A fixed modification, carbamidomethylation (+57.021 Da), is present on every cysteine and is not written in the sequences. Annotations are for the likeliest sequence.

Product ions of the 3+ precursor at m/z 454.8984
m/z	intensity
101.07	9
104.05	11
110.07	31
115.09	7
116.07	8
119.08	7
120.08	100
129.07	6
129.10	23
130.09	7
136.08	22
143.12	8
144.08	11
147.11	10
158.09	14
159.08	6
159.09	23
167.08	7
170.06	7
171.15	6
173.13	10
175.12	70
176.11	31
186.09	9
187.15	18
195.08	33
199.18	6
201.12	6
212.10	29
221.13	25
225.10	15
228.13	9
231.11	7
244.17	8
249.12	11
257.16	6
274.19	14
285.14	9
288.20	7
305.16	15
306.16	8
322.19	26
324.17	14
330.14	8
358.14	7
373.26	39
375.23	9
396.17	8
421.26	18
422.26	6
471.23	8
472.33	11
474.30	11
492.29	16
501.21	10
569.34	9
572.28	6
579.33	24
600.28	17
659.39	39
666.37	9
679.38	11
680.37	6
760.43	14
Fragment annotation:
y1+ +R: 175.12
y2+ +F: 322.19
y4+ +AV: 492.29
y5+ +S: 579.33
b3+ +VSH: 324.17
b4+ +F: 471.23
b5+ +E: 600.28
y1-NH3+: 158.09
y2-NH3+: 305.16
b3-H2O+: 306.16
a5+: 572.28
int SHFE: 501.21
imm H: 110.07
imm F: 120.08
Call: VSHFEPSSAVFR
Confidence: almost certain
PTMs: none
Elemental formula: C62H91N17O18
Calculated monoisotopic mass: 1361.6728 Da
Precursor mass error: +0.4 ppm
Matched intensity: 36%
Protein: Bifunctional D12/D15 fatty acid desaturase (NCU09497, Q7S008)
Species: Neurospora crassa

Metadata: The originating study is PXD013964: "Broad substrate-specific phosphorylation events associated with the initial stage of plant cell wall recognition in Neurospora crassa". The sample is from Neurospora crassa. Proteins were digested with trypsin. Instrument used: Q Exactive.